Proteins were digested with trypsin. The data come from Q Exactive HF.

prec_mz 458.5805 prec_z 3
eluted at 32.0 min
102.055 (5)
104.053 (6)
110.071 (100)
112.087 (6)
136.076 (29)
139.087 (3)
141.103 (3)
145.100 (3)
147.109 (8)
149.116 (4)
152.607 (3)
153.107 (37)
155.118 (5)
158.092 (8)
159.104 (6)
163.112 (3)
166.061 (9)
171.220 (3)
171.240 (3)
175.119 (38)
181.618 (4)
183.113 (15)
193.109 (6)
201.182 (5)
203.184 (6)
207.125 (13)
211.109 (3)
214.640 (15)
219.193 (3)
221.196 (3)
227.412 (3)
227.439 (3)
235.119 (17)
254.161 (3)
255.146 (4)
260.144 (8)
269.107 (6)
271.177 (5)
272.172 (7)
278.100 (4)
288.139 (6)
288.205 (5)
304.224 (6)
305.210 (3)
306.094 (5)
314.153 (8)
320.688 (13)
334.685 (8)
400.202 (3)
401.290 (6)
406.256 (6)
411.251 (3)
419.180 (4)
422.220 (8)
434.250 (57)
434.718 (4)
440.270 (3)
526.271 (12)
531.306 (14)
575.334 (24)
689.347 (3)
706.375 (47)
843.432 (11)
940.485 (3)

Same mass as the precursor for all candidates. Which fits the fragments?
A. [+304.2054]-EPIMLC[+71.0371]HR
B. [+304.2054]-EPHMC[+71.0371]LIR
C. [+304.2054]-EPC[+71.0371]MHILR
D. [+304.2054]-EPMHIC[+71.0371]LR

B
b and y ions with a match: 6 for A, 12 for B, 8 for C and 9 for D.

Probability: 0.90
Assigned peaks: immonium E 102.055; immonium M 104.053; immonium H 110.071; immonium R-NH3 112.087; y1-NH3 158.092; y1 175.119; int. PH-CO 207.125; int. PH 235.119; int. C[+71.0371]L-CO 260.144; int. HM 269.107; y2-NH3 271.177; int. MC[+71.0371]-CO 278.100; int. C[+71.0371]L 288.139; y2 288.205; intact tag 305.210; int. MC[+71.0371] 306.094; b3++ 334.685; b4++ 400.202; y3 401.290; a1 406.256; int. MC[+71.0371]L 419.180; y6++ 422.220; b1 434.250; b2 531.306; y4 575.334; y5-NH3 689.347; y5 706.375; y6 843.432; y7 940.485